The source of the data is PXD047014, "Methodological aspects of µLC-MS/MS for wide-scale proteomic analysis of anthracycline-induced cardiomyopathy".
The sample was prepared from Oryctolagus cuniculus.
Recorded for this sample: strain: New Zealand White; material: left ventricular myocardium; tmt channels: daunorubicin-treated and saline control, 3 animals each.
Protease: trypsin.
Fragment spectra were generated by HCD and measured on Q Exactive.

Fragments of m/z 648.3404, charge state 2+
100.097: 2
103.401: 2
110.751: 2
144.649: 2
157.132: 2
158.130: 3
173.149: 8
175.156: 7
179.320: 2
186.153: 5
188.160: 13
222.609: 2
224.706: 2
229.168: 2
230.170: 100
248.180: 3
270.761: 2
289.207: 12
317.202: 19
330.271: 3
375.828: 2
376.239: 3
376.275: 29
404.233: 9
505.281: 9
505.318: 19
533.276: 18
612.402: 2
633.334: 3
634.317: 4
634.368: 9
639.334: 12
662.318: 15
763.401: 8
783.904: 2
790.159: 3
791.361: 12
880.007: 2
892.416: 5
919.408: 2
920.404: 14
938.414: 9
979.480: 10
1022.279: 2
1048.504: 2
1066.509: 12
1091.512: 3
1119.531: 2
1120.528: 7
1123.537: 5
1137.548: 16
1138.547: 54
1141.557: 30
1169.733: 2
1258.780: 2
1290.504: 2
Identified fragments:
- 376.275: y1
- 505.318: y2
- 763.401: y4
- 979.480: y6
- 317.202: b1
- 404.233: b2
- 533.276: b3
- 662.318: b4
- 791.361: b5
- 920.404: b6
- 289.207: a1
- 376.239: a2
- 505.281: a3
- 639.334: parent-H2O(2+)
- 230.170: whole tag
Shortlist:
1. [+229.1629]-SSEEEEK[+229.1629]: very strong
Mods: a TMT 6/10/11-plex tag on the N-terminus and a TMT 6/10/11-plex tag on K7
Formula: C48[13C]8H92N10[15N]2O22
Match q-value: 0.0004
Residues whose order the peaks leave open: none